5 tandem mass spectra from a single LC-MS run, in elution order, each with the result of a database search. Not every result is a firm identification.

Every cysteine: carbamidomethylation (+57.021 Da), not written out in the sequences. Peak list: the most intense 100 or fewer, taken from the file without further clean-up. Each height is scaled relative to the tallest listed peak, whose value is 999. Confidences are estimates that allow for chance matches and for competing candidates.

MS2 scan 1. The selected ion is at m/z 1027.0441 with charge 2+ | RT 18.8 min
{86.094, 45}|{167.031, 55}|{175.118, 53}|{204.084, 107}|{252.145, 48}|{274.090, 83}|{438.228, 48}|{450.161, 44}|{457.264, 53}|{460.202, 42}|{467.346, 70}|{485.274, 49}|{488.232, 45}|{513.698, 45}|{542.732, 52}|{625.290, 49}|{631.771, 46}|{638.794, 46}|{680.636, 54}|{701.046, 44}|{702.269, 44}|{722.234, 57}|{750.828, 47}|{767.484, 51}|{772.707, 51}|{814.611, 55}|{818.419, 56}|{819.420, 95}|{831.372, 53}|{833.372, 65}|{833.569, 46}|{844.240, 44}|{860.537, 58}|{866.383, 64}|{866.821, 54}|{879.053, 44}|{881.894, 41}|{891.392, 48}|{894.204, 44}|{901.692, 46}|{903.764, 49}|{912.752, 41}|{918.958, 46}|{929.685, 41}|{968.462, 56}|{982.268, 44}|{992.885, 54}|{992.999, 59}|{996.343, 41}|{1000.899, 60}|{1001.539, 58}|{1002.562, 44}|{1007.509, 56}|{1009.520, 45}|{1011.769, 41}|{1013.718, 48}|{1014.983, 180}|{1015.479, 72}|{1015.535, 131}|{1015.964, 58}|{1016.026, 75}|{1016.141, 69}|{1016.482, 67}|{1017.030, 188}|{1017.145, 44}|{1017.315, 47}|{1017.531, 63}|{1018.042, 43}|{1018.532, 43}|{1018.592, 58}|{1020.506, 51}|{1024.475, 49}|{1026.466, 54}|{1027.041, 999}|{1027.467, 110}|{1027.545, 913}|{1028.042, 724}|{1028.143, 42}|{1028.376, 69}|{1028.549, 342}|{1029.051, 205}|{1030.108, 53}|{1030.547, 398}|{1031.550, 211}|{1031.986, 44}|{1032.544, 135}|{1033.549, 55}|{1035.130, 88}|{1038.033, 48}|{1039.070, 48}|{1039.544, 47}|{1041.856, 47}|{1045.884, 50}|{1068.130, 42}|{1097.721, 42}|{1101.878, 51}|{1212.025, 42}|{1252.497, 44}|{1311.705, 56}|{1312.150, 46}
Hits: {"ALNSVWAPQTAITGDGPAKR": "60%", "VGPHYRPTPPSVPHRAER": "10%"}
More than one sequence is compatible with the scan.
Observed mass: 2052.074 Da
Matched peaks (top candidate): 86.094 [imm L/I]; 175.118 [y1]; 485.274 [b5]; 1027.041 [prec++]; 1027.545 [prec++ M+1]; 1028.042 [prec++ M+2]; 1028.549 [prec++ M+3]; 1311.705 [y13]

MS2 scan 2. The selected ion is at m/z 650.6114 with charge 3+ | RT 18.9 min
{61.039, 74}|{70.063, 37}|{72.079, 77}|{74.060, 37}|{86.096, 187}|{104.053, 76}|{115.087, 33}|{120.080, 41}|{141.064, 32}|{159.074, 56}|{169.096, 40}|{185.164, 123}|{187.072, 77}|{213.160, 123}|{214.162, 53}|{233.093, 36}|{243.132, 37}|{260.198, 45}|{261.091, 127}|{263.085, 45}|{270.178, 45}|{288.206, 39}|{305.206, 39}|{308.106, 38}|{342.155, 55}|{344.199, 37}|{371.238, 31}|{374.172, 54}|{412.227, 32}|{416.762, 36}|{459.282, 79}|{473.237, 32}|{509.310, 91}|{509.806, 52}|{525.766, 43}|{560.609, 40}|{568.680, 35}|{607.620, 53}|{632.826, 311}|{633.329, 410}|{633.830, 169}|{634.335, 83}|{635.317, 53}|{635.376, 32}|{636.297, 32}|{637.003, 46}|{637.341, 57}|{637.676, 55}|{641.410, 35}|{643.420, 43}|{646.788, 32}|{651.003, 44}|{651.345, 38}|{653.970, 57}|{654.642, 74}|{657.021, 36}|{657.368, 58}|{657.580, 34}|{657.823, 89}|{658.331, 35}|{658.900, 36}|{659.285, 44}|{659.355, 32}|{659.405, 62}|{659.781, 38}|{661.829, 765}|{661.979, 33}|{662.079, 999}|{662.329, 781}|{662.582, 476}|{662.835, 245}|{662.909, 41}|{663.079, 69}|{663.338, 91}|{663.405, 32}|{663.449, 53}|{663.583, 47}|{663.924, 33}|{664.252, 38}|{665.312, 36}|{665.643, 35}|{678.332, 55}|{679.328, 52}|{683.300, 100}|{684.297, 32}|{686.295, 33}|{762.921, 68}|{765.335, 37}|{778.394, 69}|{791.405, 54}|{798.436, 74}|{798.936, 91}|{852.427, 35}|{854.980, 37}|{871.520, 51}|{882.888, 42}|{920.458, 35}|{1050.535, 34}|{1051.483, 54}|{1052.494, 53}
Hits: {"ADSFYHWCSLTEDYR": "75%"}
Observed mass: 1948.812 Da
Matched peaks: 74.060 [imm T]; 86.096 [imm L/I]; 120.080 [imm F]; 159.074 [a2]; 187.072 [b2]; 342.155 [y5++]; 683.300 [y5]; 684.297 [y5 M+1]; 765.335 [y11++]

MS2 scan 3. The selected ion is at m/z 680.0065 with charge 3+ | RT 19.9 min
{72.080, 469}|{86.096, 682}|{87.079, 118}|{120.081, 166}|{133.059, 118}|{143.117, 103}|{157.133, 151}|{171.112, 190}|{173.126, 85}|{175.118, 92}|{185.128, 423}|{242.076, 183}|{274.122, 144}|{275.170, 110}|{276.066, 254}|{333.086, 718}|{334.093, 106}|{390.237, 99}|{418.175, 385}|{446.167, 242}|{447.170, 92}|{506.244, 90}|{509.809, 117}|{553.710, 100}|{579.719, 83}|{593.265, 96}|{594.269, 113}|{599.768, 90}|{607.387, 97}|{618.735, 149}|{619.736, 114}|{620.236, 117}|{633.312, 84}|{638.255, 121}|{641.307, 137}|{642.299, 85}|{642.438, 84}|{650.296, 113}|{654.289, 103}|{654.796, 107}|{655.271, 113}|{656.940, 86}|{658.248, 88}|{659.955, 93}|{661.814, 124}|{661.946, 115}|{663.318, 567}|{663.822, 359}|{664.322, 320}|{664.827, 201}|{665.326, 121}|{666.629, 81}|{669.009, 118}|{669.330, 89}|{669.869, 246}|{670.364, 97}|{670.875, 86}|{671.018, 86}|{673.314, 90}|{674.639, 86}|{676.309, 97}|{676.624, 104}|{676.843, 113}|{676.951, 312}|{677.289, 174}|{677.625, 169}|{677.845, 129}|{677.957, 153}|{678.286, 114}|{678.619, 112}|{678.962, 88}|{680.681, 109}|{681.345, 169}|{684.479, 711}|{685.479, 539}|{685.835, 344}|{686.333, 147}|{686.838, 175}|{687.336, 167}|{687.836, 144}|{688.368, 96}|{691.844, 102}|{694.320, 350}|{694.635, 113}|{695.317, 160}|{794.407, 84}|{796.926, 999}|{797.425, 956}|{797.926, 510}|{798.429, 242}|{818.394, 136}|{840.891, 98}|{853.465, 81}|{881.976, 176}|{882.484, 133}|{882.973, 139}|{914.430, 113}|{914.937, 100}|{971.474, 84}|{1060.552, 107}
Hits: {"DCGIPLSHLQVDGGLTNNK": "90%"}
Molecular formula: C85H140N26O30S
Calculated mass: 2036.9949 Da
Precursor mass error: +1.3 ppm
Share of listed intensity explained: 33%
Bonds covered: 5 of 18
Observed mass: 2036.998 Da
Matched peaks: 72.080 [imm V]; 86.096 [imm L/I]; 276.066 [b2]; 333.086 [b3]; 418.175 [a4]; 446.167 [b4]; 447.170 [b4 M+1]; 691.844 [y13++]; 796.926 [y15++]; 797.425 [y15++ M+1]; 797.926 [y15++ M+2]; 798.429 [y15++ M+3]; 818.394 [y8]; 853.465 [y16++]; 881.976 [y17++]; 882.484 [y17++ M+1]

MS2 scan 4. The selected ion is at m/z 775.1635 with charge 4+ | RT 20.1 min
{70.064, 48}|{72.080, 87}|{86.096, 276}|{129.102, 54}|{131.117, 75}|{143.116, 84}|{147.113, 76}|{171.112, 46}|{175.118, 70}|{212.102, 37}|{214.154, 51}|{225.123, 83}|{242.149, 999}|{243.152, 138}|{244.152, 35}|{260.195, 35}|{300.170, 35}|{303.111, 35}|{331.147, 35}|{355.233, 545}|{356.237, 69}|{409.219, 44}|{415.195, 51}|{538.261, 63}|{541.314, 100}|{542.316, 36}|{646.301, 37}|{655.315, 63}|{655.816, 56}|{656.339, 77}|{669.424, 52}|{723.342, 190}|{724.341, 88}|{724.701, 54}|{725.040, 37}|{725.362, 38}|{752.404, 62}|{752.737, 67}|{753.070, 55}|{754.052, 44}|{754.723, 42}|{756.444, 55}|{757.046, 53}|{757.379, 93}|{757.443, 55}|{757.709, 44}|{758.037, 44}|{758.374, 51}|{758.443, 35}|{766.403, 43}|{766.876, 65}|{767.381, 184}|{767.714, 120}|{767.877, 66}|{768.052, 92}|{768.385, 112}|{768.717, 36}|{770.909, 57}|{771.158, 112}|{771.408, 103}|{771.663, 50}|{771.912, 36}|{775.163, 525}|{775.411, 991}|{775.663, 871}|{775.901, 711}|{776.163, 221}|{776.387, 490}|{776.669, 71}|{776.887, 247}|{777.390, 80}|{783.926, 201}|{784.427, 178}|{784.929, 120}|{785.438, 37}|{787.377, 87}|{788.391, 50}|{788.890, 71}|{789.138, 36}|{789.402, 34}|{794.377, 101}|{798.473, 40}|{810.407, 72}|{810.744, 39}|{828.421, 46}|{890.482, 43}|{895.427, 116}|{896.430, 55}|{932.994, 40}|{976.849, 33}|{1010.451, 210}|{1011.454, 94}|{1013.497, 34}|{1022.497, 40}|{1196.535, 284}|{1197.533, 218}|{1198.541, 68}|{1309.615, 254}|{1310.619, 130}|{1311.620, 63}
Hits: {"AVCVLKGDGPVHGVIHFEQQQEGGPVVLK": "90%"}
Molecular formula: C138H221N39O40S
Calculated mass: 3096.6179 Da
Precursor mass error: +2.3 ppm
Share of listed intensity explained: 36%
Bonds covered: 10 of 28
Observed mass: 3096.625 Da
Matched peaks: 70.064 [imm P]; 72.080 [imm V]; 86.096 [imm L/I]; 129.102 [y1-H2O]; 143.116 [a2]; 147.113 [y1]; 171.112 [b2]; 212.102 [internal-GGP]; 260.195 [y2]; 331.147 [b3]; 656.339 [y12++]; 669.424 [y7]; 724.701 [b20+++]; 725.040 [b20+++ M+1]; 752.404 [y21+++]; 752.737 [y21+++ M+1]; 753.070 [y21+++ M+2]; 767.381 [b21+++]; 767.714 [b21+++ M+1]; 768.052 [b21+++ M+2]; 768.385 [b21+++ M+3]; 770.909 [prec-NH3++++]; 771.158 [prec-NH3++++ M+1]; 771.408 [prec-NH3++++ M+2]; 771.663 [prec-NH3++++ M+3]; 775.163 [prec++++]; 775.411 [prec++++ M+1]; 775.663 [prec++++ M+2]; 798.473 [y8]; 810.407 [b22+++]; 810.744 [b22+++ M+1]; 932.994 [y17++]; 1013.497 [b19-H2O++]

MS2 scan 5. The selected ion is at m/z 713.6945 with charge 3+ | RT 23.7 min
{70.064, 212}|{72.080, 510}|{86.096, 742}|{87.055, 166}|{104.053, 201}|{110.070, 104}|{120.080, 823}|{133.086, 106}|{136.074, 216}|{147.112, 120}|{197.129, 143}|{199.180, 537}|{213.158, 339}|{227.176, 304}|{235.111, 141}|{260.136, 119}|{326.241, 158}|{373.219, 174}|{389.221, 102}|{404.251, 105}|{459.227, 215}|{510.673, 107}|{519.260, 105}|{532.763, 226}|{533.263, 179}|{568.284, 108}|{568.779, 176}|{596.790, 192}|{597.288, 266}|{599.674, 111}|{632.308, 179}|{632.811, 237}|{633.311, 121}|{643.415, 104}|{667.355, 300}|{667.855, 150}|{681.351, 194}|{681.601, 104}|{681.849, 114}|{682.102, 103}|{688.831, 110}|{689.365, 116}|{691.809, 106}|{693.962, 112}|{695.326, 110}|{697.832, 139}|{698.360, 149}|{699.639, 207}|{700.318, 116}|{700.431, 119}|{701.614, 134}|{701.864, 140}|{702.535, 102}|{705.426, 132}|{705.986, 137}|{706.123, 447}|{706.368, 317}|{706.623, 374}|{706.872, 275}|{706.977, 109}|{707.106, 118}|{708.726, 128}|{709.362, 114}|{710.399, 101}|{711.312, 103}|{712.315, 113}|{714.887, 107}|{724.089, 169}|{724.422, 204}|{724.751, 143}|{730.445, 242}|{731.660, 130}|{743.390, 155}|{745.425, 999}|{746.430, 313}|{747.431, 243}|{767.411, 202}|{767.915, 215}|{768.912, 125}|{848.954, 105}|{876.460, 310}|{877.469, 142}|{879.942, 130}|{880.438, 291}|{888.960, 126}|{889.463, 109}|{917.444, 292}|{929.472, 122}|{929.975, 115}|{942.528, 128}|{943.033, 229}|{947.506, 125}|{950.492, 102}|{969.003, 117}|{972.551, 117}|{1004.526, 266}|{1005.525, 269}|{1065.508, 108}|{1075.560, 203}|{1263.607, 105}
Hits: {"YNTRPDAVFAGAMPIMASVK": "90%"}
Molecular formula: C95H151N25O27S2
Calculated mass: 2138.0653 Da
Precursor mass error: -1.7 ppm
Share of listed intensity explained: 42%
Bonds covered: 9 of 19
Observed mass: 2138.062 Da
Matched peaks: 70.064 [imm P]; 72.080 [imm V]; 86.096 [imm L/I]; 87.055 [imm N]; 104.053 [imm M]; 120.080 [imm F]; 136.074 [imm Y]; 147.112 [y1]; 373.219 [y7++]; 404.251 [y4]; 459.227 [b8++]; 532.763 [b9++]; 533.263 [b9++ M+1]; 568.284 [b10++]; 596.790 [b11++]; 597.288 [b11++ M+1]; 632.308 [b5]; 633.311 [b5 M+1]; 688.831 [b13-H2O++]; 697.832 [b13++]; 745.425 [y7]; 746.430 [y7 M+1]; 747.431 [y7 M+2]; 876.460 [y8]; 877.469 [y8 M+1]; 917.444 [b8]; 947.506 [y9]; 1004.526 [y10]; 1005.525 [y10 M+1]; 1075.560 [y11]; 1263.607 [b12]

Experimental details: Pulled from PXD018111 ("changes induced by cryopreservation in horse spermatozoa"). Organism(s): Equus caballus. The study examines how cryopreservation changes the proteome of stallion spermatozoa. It uses a split-sample design: each ejaculate was divided into a fresh aliquot and a frozen-thawed aliquot. Samples were pooled per stallion before LC-MS/MS proteomics. Sample conditions: material: spermatozoa; method: UHPLC-Q-TOF MS/MS, positive mode. Proteolysis: trypsin. Fragmentation method: CID.